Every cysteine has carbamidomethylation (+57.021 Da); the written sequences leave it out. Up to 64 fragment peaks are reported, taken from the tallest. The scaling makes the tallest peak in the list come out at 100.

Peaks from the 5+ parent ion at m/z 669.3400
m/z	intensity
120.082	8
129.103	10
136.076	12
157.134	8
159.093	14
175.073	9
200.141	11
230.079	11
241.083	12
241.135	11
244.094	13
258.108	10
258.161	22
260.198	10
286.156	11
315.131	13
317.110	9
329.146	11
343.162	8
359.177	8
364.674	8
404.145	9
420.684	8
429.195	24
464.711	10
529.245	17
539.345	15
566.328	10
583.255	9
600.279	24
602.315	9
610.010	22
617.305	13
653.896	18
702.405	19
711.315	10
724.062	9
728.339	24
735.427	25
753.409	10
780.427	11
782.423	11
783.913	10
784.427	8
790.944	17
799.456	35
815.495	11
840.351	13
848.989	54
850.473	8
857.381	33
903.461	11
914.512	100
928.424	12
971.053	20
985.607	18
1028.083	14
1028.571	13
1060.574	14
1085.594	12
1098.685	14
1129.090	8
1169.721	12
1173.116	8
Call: WVNEAQEAASSDNIMVQYHALGLLYHVRK
Match probability: 0.99
Modifications: none
Elemental formula: C149H228N42O44S
Explained intensity: 76%
Backbone bonds with an ion: 21 of 28
Species: Homo sapiens
Stretches of unproven order: W1-V2, N3-E4, A9-S10, G22-L23, H26-K29
Fragment ions: 539.345 [y4], 702.405 [y5 +Y], 815.495 [y6 +L], 985.607 [y8 +GL], 1098.685 [y9 +L], 1169.721 [y10 +A], 653.896 [y11²⁺ +H], 735.427 [y12²⁺ +Y], 799.456 [y13²⁺ +Q], 848.989 [y14²⁺ +V], 566.328 [y14³⁺], 914.512 [y15²⁺ +M], 610.010 [y15³⁺], 971.053 [y16²⁺ +I], 1028.083 [y17²⁺ +N], 1085.594 [y18²⁺ +D], 724.062 [y18³⁺], 1129.090 [y19²⁺ +S], 286.156 [b2 +WV], 529.245 [b4 +NE], 600.279 [b5 +A], 728.339 [b6 +Q], 857.381 [b7 +E], 928.424 [b8 +A], 129.103 [y1-H2O], 790.944 [y13-NH3²⁺], 583.255 [b5-NH3], 711.315 [b6-NH3], 840.351 [b7-NH3], 258.161 [a2], 175.073 [internal-SS], 230.079 [internal-DN], 244.094 [internal-NE], 258.108 [internal-QE], 315.131 [internal-NEA], 317.110 [internal-SDN], 329.146 [internal-EAQ], 343.162 [internal-VNE], 359.177 [internal-NIM], 404.145 [internal-SSDN], 136.076 [Imm-Y], 159.093 [Imm-W]

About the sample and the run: Organism(s): Homo sapiens. Digestion enzyme: trypsin. Precursors were fragmented using HCD.